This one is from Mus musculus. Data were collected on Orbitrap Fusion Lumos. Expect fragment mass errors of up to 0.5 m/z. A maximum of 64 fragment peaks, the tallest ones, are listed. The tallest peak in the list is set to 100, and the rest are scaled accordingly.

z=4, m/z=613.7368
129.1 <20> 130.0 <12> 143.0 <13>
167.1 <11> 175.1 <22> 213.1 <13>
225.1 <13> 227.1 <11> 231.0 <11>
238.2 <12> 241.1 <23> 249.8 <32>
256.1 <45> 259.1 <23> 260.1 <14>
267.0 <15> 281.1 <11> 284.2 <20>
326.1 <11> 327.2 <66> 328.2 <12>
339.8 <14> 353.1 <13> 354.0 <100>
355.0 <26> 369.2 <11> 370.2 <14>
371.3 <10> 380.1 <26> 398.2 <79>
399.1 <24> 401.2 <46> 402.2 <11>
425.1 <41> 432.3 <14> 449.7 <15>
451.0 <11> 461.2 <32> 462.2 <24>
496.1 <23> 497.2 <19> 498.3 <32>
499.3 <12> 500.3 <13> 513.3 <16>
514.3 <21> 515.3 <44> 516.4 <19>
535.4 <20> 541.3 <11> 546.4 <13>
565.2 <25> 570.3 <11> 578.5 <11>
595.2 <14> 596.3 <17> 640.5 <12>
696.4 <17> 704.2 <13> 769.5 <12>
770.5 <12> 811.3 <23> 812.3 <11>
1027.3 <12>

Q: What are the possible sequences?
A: FFHHAEEEEEEEDES(ph)PPER (high, 99%)

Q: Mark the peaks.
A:
* 175.1 = y1
* 249.8 = y4(2+)
* 401.2 = y3
* 402.2 = y3 isotope
* 432.3 = b3
* 449.7 = b7(2+)
* 498.3 = y4
* 499.3 = y4 isotope
* 514.3 = b8(2+)
* 515.3 = b12(3+)
* 535.4 = y9-98(2+)
* 696.4 = y6-98
* 811.3 = y7-98
* 812.3 = y7-98 isotope
* 1027.3 = b8

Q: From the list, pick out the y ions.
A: y1, y3 and y4.

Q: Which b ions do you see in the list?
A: b3, b7, b8 and b12.

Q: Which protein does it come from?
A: Inositol hexakisphosphate and diphosphoinositol-pentakisphosphate kinase 2 (Ppip5k2, Q6ZQB6), residues 30 to 48.